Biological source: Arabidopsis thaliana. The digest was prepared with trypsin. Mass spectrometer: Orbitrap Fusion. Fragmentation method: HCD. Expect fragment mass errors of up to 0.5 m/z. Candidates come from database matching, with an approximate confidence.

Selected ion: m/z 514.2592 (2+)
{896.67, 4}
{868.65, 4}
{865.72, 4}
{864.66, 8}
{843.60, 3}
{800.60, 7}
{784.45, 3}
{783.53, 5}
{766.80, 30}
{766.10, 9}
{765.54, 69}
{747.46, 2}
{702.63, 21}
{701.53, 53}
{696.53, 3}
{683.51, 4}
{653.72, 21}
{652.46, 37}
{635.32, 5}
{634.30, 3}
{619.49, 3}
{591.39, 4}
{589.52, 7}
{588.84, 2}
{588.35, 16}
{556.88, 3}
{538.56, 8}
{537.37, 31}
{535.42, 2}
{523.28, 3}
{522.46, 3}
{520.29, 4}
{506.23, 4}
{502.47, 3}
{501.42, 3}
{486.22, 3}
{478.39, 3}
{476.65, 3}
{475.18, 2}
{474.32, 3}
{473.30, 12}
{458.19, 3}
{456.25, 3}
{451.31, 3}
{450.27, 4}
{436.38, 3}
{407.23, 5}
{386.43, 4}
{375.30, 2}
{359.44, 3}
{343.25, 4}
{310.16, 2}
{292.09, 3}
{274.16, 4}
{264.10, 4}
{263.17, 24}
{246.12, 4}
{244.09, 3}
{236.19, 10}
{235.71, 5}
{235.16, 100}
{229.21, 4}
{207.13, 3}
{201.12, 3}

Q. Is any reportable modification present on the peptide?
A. Yes (oxidation on M7).

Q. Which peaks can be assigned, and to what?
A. a2 235.16, y7 765.54, y6 652.46, y5 537.37, b2 263.17, b4-H2O 473.30, y8 864.66, y5 isotope 538.56, y4 450.27, y8 isotope 865.72, b4-H2O isotope 474.32, y6-H2O 634.30, y3-H2O 375.30, y7-H2O 747.46

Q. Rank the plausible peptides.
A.
1) YVIDSGM(ox)VK (prob. 99%)

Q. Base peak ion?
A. It is a2 at m/z 235.16: the first 2 residues (YV), charge 1+, minus CO.

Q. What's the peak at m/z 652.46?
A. m/z 652.46 is identified as y6, representing the last 6 residues (DSGMVK), charge 1+.

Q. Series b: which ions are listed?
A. b2.

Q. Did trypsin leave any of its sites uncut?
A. Missed cleavages: none.